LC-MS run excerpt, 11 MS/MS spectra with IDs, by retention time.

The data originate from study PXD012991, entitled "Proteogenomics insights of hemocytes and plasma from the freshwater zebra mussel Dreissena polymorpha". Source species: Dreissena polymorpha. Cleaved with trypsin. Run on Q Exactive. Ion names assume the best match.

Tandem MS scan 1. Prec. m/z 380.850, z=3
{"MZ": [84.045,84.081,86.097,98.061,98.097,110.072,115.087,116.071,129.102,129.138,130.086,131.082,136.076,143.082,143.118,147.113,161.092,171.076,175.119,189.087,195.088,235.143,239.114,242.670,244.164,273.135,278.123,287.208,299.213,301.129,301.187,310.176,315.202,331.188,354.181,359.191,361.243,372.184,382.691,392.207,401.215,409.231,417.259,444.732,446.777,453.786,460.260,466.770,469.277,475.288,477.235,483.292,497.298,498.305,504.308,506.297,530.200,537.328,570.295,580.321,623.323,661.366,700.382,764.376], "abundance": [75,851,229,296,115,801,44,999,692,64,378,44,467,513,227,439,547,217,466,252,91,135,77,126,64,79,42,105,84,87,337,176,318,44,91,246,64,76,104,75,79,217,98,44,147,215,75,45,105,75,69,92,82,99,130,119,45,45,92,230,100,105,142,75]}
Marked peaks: y1 = 147.11, y2 = 310.18, y4 = 570.30, y5(2+) = 354.18, y6 = 764.38, y6(2+) = 382.69, b2 = 189.09, y1-H2O = 129.10, y1-NH3 = 130.09, y4-CH4SO = 506.30, y6-CH4SO = 700.38, b2-H2O = 171.08, a2 = 161.09, imm K-NH3 = 84.08, imm L/I = 86.10, imm H = 110.07, imm Y = 136.08
Top hit: STSTGHM[Oxidation]IYK - 99%
Theoretical neutral mass: 1139.5281 Da
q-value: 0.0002
Precursor neutral mass: 1139.528 Da

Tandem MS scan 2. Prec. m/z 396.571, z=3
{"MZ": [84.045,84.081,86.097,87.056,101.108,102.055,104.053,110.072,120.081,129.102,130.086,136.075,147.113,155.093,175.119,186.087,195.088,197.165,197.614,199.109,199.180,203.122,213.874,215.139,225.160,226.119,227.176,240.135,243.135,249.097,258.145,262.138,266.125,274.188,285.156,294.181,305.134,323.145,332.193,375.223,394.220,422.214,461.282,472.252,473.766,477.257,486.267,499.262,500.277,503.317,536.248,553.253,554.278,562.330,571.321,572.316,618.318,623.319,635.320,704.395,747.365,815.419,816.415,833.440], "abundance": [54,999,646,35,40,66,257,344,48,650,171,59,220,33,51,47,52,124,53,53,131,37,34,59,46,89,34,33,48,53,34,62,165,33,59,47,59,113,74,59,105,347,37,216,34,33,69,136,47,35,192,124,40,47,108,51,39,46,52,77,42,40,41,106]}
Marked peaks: y1 = 147.11, y2 = 262.14, y3 = 375.22, y4 = 503.32, y6 = 704.40, y7 = 833.44, y8(2+) = 473.77, y1-H2O = 129.10, y1-NH3 = 130.09, y7-H2O = 815.42, y7-NH3 = 816.42, b2-NH3 = 225.16, a1 = 101.11, imm E-H2O = 84.05, imm K-NH3 = 84.08, imm L/I = 86.10, imm N = 87.06, imm E = 102.06
Top hit: KIIESNKLDK - 99%
Theoretical neutral mass: 1186.6921 Da
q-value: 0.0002
Source protein: type I protein arginine methyltransferase (DPMN_001207, A0A9D4MKI6)
Protein's organism: Dreissena polymorpha
Precursor neutral mass: 1186.691 Da

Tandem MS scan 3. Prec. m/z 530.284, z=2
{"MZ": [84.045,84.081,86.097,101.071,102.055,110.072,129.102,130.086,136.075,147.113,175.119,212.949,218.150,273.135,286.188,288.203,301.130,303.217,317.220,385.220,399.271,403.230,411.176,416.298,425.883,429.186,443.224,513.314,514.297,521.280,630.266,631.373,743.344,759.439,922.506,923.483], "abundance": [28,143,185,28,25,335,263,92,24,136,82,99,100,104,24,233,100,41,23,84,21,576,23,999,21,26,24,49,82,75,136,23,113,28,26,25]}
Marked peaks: y1 = 147.11, y2 = 218.15, y3 = 317.22, y6 = 631.37, y7 = 759.44, y8 = 922.51, b2 = 301.13, b3 = 429.19, b5 = 630.27, b6 = 743.34, y1-H2O = 129.10, y1-NH3 = 130.09, b3-H2O = 411.18, a2 = 273.14, p-H2O(2+) = 521.28, internal QSNI = 443.22, imm Q-NH3 = 84.05, imm K-NH3 = 84.08, imm L/I = 86.10, imm Q = 101.07, imm H = 110.07, imm Y = 136.08
Top hit: HYQSNIVAK - 99%
Theoretical neutral mass: 1058.5509 Da
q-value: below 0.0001
Precursor neutral mass: 1058.553 Da

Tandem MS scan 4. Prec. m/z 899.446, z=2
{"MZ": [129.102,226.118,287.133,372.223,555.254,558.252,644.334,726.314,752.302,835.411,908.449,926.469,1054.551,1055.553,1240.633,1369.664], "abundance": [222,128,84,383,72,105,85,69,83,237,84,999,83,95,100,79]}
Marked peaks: y3 = 372.22, y7 = 644.33, y10 = 926.47, y11 = 1054.55, y12 = 1240.63, y13 = 1369.66, b6 = 558.25, y1-H2O = 129.10, y10-H2O = 908.45, b3-H2O = 226.12, b7-H2O = 726.31, internal TGQ = 287.13, y11+i = 1055.55
Top hit: AATGQEWKPGQGGASPQK - 90%
Theoretical neutral mass: 1796.8806 Da
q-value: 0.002
Source protein: glutamate--tRNA ligase (DPMN_099583, A0A9D4LF73)
Protein's organism: Dreissena polymorpha
Precursor neutral mass: 1796.877 Da

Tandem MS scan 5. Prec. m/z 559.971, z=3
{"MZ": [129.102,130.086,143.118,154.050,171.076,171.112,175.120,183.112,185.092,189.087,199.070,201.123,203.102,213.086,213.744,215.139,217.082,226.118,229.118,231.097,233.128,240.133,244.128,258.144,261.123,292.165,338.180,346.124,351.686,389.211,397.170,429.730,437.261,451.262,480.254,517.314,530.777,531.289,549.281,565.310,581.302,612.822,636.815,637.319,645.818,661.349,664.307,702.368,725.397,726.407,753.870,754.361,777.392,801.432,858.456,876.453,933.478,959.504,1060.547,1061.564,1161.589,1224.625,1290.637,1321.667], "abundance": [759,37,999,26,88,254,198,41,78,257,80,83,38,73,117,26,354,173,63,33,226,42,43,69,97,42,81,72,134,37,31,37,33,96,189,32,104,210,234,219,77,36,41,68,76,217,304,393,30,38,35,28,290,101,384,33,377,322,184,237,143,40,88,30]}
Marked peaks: y1 = 175.12, y4 = 549.28, y5 = 664.31, y6 = 777.39, y7 = 876.45, y8 = 933.48, y9 = 1061.56, y9(2+) = 531.29, y10 = 1224.63, y10(2+) = 612.82, y11 = 1321.67, y11(2+) = 661.35, y12(2+) = 725.40, b2 = 229.12, b8(2+) = 451.26, b10(2+) = 565.31, y7-H2O = 858.46, y7-H2O(2+) = 429.73, b11-NH3(2+) = 636.82, a2 = 201.12, internal KPYK = 517.31
Top hit: LDKPYKGVIDC[Carbamidomethyl]TLR - 99%
Theoretical neutral mass: 1676.8920 Da
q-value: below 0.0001
Source protein: ADP/ATP translocase (DPMN_023716, A0A9D4RBM8)
Protein's organism: Dreissena polymorpha
Precursor neutral mass: 1676.891 Da

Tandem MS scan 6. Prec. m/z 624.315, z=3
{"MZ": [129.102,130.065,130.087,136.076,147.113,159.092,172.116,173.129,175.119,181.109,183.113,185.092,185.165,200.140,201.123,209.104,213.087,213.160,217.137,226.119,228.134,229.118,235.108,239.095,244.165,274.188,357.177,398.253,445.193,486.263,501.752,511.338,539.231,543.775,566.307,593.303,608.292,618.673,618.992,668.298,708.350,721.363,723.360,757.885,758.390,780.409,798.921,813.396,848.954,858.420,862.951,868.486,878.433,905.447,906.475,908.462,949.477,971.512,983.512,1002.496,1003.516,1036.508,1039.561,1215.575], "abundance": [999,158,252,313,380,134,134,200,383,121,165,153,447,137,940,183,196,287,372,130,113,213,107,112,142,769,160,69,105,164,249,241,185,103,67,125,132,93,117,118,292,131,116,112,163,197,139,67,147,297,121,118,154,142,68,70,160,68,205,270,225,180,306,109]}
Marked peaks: y1 = 147.11, y5 = 593.30, y6 = 721.36, y7 = 858.42, y8 = 971.51, y8(2+) = 486.26, y9(2+) = 543.78, y10 = 1215.58, y10(2+) = 608.29, y12(2+) = 708.35, y13(2+) = 757.89, b2 = 229.12, b3 = 357.18, y1-H2O = 129.10, y1-NH3 = 130.09, y14-NH3(2+) = 813.40, a2 = 201.12, internal SLED = 445.19, y13(2+)+i = 758.39
Top hit: DLQVSLEDIHQGC[Carbamidomethyl]TKK - 99%
Theoretical neutral mass: 1869.9255 Da
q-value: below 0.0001
Source protein: J domain-containing protein (DPMN_086129, A0A9D4BDF2)
Protein's organism: Dreissena polymorpha
Precursor neutral mass: 1869.923 Da
Looks chimeric with: RIQLLEDDLDRTQQK, charge 3, m/z 624.34; its peaks: b3 = 398.25, b4 = 511.34, b7 = 868.49, b8 = 983.51, y8 = 1003.52

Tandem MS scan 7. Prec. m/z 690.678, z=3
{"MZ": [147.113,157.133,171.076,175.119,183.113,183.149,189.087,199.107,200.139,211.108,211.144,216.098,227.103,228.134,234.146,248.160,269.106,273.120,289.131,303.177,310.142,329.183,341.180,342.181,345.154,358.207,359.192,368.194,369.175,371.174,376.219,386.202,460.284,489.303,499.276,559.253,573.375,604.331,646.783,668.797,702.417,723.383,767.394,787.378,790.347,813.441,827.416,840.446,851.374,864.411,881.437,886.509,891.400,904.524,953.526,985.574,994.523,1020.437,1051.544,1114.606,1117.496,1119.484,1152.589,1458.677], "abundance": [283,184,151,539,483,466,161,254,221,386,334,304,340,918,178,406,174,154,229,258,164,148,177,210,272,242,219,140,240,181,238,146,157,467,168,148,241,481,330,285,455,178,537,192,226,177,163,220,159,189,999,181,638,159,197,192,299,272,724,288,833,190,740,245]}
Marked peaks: y1 = 175.12, y2 = 303.18, y5(2+) = 345.15, y6 = 790.35, y7 = 891.40, y8 = 1020.44, y9 = 1117.50, y9(2+) = 559.25, y12 = 1458.68, b2 = 211.14, b7 = 840.45, b8 = 953.53, a2 = 183.15, internal PIC[Carbamidomethyl] = 371.17
Top hit: LPIC[Carbamidomethyl]KPMLPETTPC[Carbamidomethyl]EQR - 99%
Theoretical neutral mass: 2069.0108 Da
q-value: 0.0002
Source protein: RRM domain-containing protein (DPMN_064743, A0A9D4CCS4)
Protein's organism: Dreissena polymorpha
Precursor neutral mass: 2069.012 Da

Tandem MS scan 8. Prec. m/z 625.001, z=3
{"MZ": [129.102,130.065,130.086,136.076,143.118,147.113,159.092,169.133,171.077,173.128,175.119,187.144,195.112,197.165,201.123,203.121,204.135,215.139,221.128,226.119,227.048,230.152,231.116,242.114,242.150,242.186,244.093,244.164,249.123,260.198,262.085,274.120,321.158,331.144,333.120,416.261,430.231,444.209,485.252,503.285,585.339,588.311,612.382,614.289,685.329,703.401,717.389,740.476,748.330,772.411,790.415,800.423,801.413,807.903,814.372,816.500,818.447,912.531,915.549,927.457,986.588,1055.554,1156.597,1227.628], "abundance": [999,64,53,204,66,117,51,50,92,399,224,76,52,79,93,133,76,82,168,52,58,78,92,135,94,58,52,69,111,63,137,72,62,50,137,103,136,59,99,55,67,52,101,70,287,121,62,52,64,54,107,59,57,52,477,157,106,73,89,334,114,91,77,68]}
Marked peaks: y1 = 175.12, y3 = 485.25, y4 = 614.29, y5 = 685.33, y6 = 814.37, y7 = 927.46, y8 = 1055.55, y9 = 1156.60, y10 = 1227.63, b2 = 242.19, b6 = 717.39, b7 = 818.45, y2-NH3 = 321.16, y13-NH3(2+) = 807.90, b7-H2O = 800.42, b7-NH3 = 801.41, internal EATK = 430.23, imm Y = 136.08
Top hit: KLQFEATKIEAEFYR - 99%
Theoretical neutral mass: 1871.9781 Da
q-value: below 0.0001
Source protein: Nucleosome assembly protein 1-like 1 (DPMN_000797, A0A9D4RQ98)
Protein's organism: Dreissena polymorpha
Precursor neutral mass: 1871.981 Da

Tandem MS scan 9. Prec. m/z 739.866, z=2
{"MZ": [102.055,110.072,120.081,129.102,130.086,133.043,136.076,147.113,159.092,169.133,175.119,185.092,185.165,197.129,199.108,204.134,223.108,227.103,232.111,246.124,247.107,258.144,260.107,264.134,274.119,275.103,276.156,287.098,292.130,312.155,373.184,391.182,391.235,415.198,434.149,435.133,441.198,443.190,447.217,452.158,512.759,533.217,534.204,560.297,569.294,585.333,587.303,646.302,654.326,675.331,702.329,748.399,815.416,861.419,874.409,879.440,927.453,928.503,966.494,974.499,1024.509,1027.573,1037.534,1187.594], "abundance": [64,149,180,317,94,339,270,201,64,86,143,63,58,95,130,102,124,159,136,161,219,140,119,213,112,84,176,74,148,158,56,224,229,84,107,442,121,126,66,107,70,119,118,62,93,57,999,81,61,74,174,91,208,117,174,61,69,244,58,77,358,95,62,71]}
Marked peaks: y1 = 147.11, y2 = 276.16, y3 = 391.18, y5 = 587.30, y6 = 702.33, y7 = 815.42, y8 = 928.50, y9 = 1027.57, y10 = 1187.59, b2 = 292.13, b3 = 452.16, y1-H2O = 129.10, y1-NH3 = 130.09, y2-H2O = 258.14, y5-H2O = 569.29, b2-H2O = 274.12, b2-NH3 = 275.10, b3-H2O = 434.15, b3-NH3 = 435.13, b4-H2O = 533.22, b4-NH3 = 534.20, b5-H2O = 646.30, b7-H2O = 874.41, a2 = 264.13, internal PV-CO = 169.13, internal PV = 197.13, internal C[Carbamidomethyl]V-CO = 232.11, internal C[Carbamidomethyl]V = 260.11, internal DPV = 312.16, internal PVDE = 441.20, imm E = 102.06, imm C(cam) = 133.04, imm Y = 136.08
Top hit: QYC[Carbamidomethyl]VILDPVDEK - 99%
Theoretical neutral mass: 1477.7123 Da
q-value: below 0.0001
Precursor neutral mass: 1477.717 Da

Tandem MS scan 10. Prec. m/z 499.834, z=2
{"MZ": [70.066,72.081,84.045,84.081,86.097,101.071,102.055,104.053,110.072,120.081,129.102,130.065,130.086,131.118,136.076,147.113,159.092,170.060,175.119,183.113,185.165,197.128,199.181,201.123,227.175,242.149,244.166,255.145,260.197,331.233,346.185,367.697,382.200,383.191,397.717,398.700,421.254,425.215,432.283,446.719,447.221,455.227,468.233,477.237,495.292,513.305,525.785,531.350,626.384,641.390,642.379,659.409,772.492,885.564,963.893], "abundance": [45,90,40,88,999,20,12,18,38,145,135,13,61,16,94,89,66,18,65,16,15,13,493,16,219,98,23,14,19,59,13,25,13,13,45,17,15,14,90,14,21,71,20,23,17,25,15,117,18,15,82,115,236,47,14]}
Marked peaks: y1 = 147.11, y2 = 260.20, y3 = 331.23, y4 = 432.28, y5 = 531.35, y6 = 659.41, y7 = 772.49, b2 = 227.18, y1-H2O = 129.10, y1-NH3 = 130.09, y6-NH3 = 642.38, a2 = 199.18, internal VT-H2O = 183.11, internal VT = 201.12, internal LQ = 242.15, imm V = 72.08, imm Q-NH3 = 84.05, imm K-NH3 = 84.08, imm L/I = 86.10, imm Q = 101.07
Top hit: LLLQVTALK - 99%
Theoretical neutral mass: 997.6536 Da
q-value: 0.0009
Source protein: Uncharacterized protein (DPMN_094366, A0A9D4R1W3)
Protein's organism: Dreissena polymorpha
Precursor neutral mass: 997.653 Da

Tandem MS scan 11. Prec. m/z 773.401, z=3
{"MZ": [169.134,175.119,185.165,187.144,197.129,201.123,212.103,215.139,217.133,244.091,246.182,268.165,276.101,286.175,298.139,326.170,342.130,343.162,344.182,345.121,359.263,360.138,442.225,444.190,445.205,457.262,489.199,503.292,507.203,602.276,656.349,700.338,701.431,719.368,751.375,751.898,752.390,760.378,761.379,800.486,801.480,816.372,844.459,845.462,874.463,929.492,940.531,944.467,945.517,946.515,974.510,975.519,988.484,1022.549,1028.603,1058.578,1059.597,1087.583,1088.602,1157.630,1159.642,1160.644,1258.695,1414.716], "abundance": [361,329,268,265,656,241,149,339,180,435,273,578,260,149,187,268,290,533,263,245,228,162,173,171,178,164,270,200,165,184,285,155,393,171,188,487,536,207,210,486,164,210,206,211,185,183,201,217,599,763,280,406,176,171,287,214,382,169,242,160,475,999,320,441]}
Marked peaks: y2 = 246.18, y3 = 359.26, y6 = 701.43, y7 = 800.49, y9 = 1028.60, y10 = 1157.63, y11 = 1258.70, b3 = 276.10, b3-CH4SO = 212.10, b4-H2O = 345.12, b5-H2O = 444.19
Top hit: GAM[Oxidation]SVNEVKQTEDIVNEVIVK - 90%
Theoretical neutral mass: 2317.1835 Da
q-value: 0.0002
Source protein: Alanine--tRNA ligase (DPMN_169393, A0A9D4DV47)
Protein's organism: Dreissena polymorpha
Precursor neutral mass: 2317.181 Da